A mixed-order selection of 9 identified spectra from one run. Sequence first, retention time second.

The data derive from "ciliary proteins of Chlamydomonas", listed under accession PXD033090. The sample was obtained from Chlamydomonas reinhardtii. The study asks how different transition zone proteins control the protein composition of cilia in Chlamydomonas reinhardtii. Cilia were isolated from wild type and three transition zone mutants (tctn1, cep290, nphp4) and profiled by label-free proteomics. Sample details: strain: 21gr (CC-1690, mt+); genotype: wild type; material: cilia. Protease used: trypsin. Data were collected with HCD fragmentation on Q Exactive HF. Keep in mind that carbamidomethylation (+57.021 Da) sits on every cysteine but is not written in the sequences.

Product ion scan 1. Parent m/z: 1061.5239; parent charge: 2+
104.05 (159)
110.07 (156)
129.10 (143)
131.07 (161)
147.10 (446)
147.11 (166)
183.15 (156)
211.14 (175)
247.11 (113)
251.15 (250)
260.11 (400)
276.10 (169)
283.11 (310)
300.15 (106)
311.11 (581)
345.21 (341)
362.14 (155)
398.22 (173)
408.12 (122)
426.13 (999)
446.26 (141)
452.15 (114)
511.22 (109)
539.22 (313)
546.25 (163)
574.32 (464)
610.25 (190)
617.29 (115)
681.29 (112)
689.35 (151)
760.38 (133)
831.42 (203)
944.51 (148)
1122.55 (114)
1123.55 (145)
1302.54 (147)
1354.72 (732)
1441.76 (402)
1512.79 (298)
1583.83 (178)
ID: M[Oxidation]YDLAASPAEILAADGATPTK (99%)
Peaks accounted for:
104.05 (159) imm(M)
110.07 (156) none
129.10 (143) y1-18
131.07 (161) none
147.10 (446) none
147.11 (166) y1
183.15 (156) none
211.14 (175) none
247.11 (113) b2-64
251.15 (250) none
260.11 (400) none
276.10 (169) none
283.11 (310) a2
300.15 (106) int. DLA
311.11 (581) b2
345.21 (341) y3
362.14 (155) b3-64
398.22 (173) none
408.12 (122) b3-18
426.13 (999) b3
446.26 (141) y4
452.15 (114) none
511.22 (109) a4
539.22 (313) b4
546.25 (163) b5-64
574.32 (464) y6
610.25 (190) b5
617.29 (115) b6-64
681.29 (112) b6
689.35 (151) y7
760.38 (133) y8
831.42 (203) y9
944.51 (148) y10
1122.55 (114) none
1123.55 (145) none
1302.54 (147) none
1354.72 (732) y14
1441.76 (402) y15
1512.79 (298) y16
1583.83 (178) y17
Recorded at 114.3 min

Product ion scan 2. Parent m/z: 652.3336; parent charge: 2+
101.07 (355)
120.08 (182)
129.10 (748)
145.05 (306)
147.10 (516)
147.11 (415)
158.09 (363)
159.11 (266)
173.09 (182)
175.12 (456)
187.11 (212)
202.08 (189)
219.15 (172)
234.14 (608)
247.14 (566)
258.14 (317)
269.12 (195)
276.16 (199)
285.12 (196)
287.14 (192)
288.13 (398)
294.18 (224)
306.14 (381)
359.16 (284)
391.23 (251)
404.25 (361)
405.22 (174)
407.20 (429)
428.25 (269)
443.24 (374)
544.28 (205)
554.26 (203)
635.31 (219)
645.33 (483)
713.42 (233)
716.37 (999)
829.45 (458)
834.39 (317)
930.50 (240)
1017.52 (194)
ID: ATNSTIATTPGGGR (99%)
Peaks accounted for:
101.07 (355) none
120.08 (182) none
129.10 (748) none
145.05 (306) none
147.10 (516) none
147.11 (415) none
158.09 (363) y1-17
159.11 (266) none
173.09 (182) b2
175.12 (456) y1
187.11 (212) none
202.08 (189) none
219.15 (172) none
234.14 (608) none
247.14 (566) none
258.14 (317) none
269.12 (195) b3-18
276.16 (199) none
285.12 (196) none
287.14 (192) b3
288.13 (398) none
294.18 (224) none
306.14 (381) none
359.16 (284) none
391.23 (251) none
404.25 (361) none
405.22 (174) none
407.20 (429) none
428.25 (269) none
443.24 (374) y5
544.28 (205) y6
554.26 (203) none
635.31 (219) none
645.33 (483) y7
713.42 (233) none
716.37 (999) y8
829.45 (458) y9
834.39 (317) none
930.50 (240) y10
1017.52 (194) y11
Recorded at 9.6 min

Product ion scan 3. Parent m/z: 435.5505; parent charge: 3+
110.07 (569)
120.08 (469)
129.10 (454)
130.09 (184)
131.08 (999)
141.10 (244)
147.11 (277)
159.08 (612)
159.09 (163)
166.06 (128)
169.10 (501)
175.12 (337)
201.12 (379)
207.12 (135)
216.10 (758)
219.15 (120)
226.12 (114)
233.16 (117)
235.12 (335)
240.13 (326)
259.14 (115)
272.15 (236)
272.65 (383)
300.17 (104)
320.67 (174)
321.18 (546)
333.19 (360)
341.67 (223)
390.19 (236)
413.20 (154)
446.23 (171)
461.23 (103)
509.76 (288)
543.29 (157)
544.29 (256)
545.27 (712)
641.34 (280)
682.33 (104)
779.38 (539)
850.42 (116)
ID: SAGAPAAPHPDTGR (99%)
Peaks accounted for:
110.07 (569) imm(H)
120.08 (469) none
129.10 (454) none
130.09 (184) none
131.08 (999) a2
141.10 (244) int. AP-28
147.11 (277) none
159.08 (612) b2
159.09 (163) none
166.06 (128) none
169.10 (501) int. AP
175.12 (337) y1
201.12 (379) none
207.12 (135) int. PH-28
216.10 (758) b3
219.15 (120) none
226.12 (114) int. GAP
233.16 (117) none
235.12 (335) int. PH
240.13 (326) int. APA
259.14 (115) none
272.15 (236) none
272.65 (383) none
300.17 (104) none
320.67 (174) none
321.18 (546) none
333.19 (360) y3
341.67 (223) y6^2+
390.19 (236) y7^2+
413.20 (154) none
446.23 (171) none
461.23 (103) y9^2+
509.76 (288) y10^2+
543.29 (157) none
544.29 (256) none
545.27 (712) y5
641.34 (280) none
682.33 (104) y6
779.38 (539) y7
850.42 (116) y8
Recorded at 7.8 min

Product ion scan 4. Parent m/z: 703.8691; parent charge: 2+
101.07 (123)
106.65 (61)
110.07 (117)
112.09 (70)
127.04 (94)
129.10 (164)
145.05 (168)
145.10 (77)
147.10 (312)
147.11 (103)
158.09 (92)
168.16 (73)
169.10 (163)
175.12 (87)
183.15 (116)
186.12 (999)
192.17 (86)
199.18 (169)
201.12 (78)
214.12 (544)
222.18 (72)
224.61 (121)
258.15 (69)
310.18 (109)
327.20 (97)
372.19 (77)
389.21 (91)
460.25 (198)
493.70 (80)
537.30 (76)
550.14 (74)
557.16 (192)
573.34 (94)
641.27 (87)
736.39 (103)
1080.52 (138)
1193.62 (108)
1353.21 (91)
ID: NVLSQEYIANQK (99%)
Peaks accounted for:
101.07 (123) imm(Q)
106.65 (61) none
110.07 (117) none
112.09 (70) none
127.04 (94) none
129.10 (164) y1-18
145.05 (168) none
145.10 (77) none
147.10 (312) none
147.11 (103) y1
158.09 (92) none
168.16 (73) none
169.10 (163) none
175.12 (87) none
183.15 (116) none
186.12 (999) a2
192.17 (86) none
199.18 (169) none
201.12 (78) int. LS
214.12 (544) b2
222.18 (72) none
224.61 (121) none
258.15 (69) y2-17
310.18 (109) b3-17
327.20 (97) b3
372.19 (77) y3-17
389.21 (91) y3
460.25 (198) y4
493.70 (80) none
537.30 (76) none
550.14 (74) none
557.16 (192) none
573.34 (94) y5
641.27 (87) none
736.39 (103) y6
1080.52 (138) y9
1193.62 (108) y10
1353.21 (91) none
Recorded at 52.1 min

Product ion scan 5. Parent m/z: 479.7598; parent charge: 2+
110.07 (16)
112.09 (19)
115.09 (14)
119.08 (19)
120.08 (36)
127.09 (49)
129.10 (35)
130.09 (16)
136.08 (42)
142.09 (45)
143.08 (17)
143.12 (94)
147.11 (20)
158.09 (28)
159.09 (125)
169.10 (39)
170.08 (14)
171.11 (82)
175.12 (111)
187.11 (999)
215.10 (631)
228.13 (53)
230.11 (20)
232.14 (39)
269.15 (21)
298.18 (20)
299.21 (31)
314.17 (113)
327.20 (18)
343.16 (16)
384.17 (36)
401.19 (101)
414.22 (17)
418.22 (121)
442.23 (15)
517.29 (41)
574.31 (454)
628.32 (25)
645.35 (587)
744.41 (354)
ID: DVVAGVWGR (99%)
Peaks accounted for:
110.07 (16) none
112.09 (19) imm(R-17)
115.09 (14) none
119.08 (19) none
120.08 (36) none
127.09 (49) none
129.10 (35) none
130.09 (16) none
136.08 (42) none
142.09 (45) none
143.08 (17) none
143.12 (94) int. VA-28
147.11 (20) none
158.09 (28) y1-17
159.09 (125) imm(W)
169.10 (39) none
170.08 (14) none
171.11 (82) int. VA
175.12 (111) y1
187.11 (999) a2
215.10 (631) b2
228.13 (53) int. VAG
230.11 (20) none
232.14 (39) y2
269.15 (21) none
298.18 (20) none
299.21 (31) none
314.17 (113) b3
327.20 (18) int. VVAG
343.16 (16) none
384.17 (36) none
401.19 (101) y3-17
414.22 (17) none
418.22 (121) y3
442.23 (15) b5
517.29 (41) y4
574.31 (454) y5
628.32 (25) y6-17
645.35 (587) y6
744.41 (354) y7
Recorded at 67.4 min

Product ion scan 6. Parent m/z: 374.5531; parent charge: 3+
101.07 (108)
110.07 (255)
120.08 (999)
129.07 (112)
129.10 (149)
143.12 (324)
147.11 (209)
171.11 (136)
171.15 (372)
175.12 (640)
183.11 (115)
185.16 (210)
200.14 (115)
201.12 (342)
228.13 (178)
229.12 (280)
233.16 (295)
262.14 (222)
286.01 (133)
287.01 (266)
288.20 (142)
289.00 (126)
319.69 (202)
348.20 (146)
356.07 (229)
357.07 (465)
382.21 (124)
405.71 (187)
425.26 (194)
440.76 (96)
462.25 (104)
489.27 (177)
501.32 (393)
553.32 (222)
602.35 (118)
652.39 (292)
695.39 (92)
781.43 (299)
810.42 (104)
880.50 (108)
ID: AGIVEVQHLR (99%)
Peaks accounted for:
101.07 (108) a2
110.07 (255) imm(H)
120.08 (999) none
129.07 (112) b2
129.10 (149) none
143.12 (324) none
147.11 (209) none
171.11 (136) none
171.15 (372) none
175.12 (640) y1
183.11 (115) none
185.16 (210) none
200.14 (115) none
201.12 (342) none
228.13 (178) none
229.12 (280) none
233.16 (295) none
262.14 (222) none
286.01 (133) none
287.01 (266) none
288.20 (142) y2
289.00 (126) none
319.69 (202) none
348.20 (146) none
356.07 (229) none
357.07 (465) none
382.21 (124) y6-18^2+
405.71 (187) none
425.26 (194) y3
440.76 (96) y7^2+
462.25 (104) none
489.27 (177) none
501.32 (393) none
553.32 (222) y4
602.35 (118) none
652.39 (292) y5
695.39 (92) none
781.43 (299) y6
810.42 (104) none
880.50 (108) y7
Recorded at 32.1 min

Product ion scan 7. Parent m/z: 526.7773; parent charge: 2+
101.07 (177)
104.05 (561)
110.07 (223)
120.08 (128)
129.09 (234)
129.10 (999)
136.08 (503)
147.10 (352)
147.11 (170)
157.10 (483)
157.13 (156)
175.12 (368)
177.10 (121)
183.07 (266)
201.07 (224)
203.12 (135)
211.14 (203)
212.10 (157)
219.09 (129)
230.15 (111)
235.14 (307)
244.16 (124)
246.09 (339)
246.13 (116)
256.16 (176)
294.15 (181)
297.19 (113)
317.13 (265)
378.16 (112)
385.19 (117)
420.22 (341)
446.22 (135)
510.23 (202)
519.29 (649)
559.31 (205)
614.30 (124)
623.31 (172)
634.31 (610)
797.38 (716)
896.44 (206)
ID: GVVYDVSASR (90%)
Peaks accounted for:
101.07 (177) none
104.05 (561) none
110.07 (223) none
120.08 (128) none
129.09 (234) none
129.10 (999) a2
136.08 (503) imm(Y)
147.10 (352) none
147.11 (170) none
157.10 (483) b2
157.13 (156) none
175.12 (368) y1
177.10 (121) none
183.07 (266) none
201.07 (224) none
203.12 (135) none
211.14 (203) none
212.10 (157) none
219.09 (129) none
230.15 (111) none
235.14 (307) none
244.16 (124) none
246.09 (339) none
246.13 (116) none
256.16 (176) b3
294.15 (181) none
297.19 (113) none
317.13 (265) none
378.16 (112) int. VYD
385.19 (117) none
420.22 (341) y4
446.22 (135) none
510.23 (202) none
519.29 (649) y5
559.31 (205) none
614.30 (124) none
623.31 (172) none
634.31 (610) y6
797.38 (716) y7
896.44 (206) y8
Recorded at 26.4 min

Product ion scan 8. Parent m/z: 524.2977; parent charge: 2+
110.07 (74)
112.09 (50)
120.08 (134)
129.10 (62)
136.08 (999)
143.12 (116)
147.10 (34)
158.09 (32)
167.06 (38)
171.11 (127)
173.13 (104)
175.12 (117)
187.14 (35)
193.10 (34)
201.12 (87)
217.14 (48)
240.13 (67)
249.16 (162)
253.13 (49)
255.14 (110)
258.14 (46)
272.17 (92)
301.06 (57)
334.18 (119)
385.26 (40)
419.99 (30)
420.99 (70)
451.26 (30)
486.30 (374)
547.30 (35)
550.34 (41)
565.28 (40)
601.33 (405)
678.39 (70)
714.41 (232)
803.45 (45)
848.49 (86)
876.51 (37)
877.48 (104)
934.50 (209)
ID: LGYIDTLPR (99%)
Peaks accounted for:
110.07 (74) none
112.09 (50) imm(R-17)
120.08 (134) none
129.10 (62) none
136.08 (999) imm(Y)
143.12 (116) a2
147.10 (34) none
158.09 (32) y1-17
167.06 (38) none
171.11 (127) b2
173.13 (104) none
175.12 (117) y1
187.14 (35) none
193.10 (34) none
201.12 (87) none
217.14 (48) none
240.13 (67) none
249.16 (162) none
253.13 (49) none
255.14 (110) y2-17
258.14 (46) none
272.17 (92) y2
301.06 (57) none
334.18 (119) b3
385.26 (40) y3
419.99 (30) none
420.99 (70) none
451.26 (30) none
486.30 (374) y4
547.30 (35) none
550.34 (41) none
565.28 (40) none
601.33 (405) y5
678.39 (70) none
714.41 (232) y6
803.45 (45) none
848.49 (86) none
876.51 (37) none
877.48 (104) y7
934.50 (209) y8
Recorded at 84.8 min

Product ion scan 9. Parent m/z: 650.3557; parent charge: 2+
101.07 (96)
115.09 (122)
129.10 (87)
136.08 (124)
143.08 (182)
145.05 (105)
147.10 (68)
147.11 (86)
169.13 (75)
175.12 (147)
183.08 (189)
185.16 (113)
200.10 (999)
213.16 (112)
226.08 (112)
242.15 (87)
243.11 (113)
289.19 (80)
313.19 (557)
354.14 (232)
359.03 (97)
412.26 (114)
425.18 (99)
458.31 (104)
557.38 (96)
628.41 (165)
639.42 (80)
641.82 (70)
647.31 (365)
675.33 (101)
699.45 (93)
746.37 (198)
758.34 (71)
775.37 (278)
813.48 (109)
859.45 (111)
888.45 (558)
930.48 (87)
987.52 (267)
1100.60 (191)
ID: AQLVLQGAENTR (99%)
Peaks accounted for:
101.07 (96) imm(Q)
115.09 (122) none
129.10 (87) none
136.08 (124) none
143.08 (182) none
145.05 (105) none
147.10 (68) none
147.11 (86) none
169.13 (75) none
175.12 (147) y1
183.08 (189) b2-17
185.16 (113) int. LV-28
200.10 (999) b2
213.16 (112) int. LV
226.08 (112) none
242.15 (87) int. QL
243.11 (113) none
289.19 (80) none
313.19 (557) b3
354.14 (232) none
359.03 (97) none
412.26 (114) b4
425.18 (99) none
458.31 (104) none
557.38 (96) none
628.41 (165) none
639.42 (80) none
641.82 (70) none
647.31 (365) y6
675.33 (101) none
699.45 (93) none
746.37 (198) none
758.34 (71) y7-17
775.37 (278) y7
813.48 (109) none
859.45 (111) none
888.45 (558) y8
930.48 (87) none
987.52 (267) y9
1100.60 (191) y10
Recorded at 37.8 min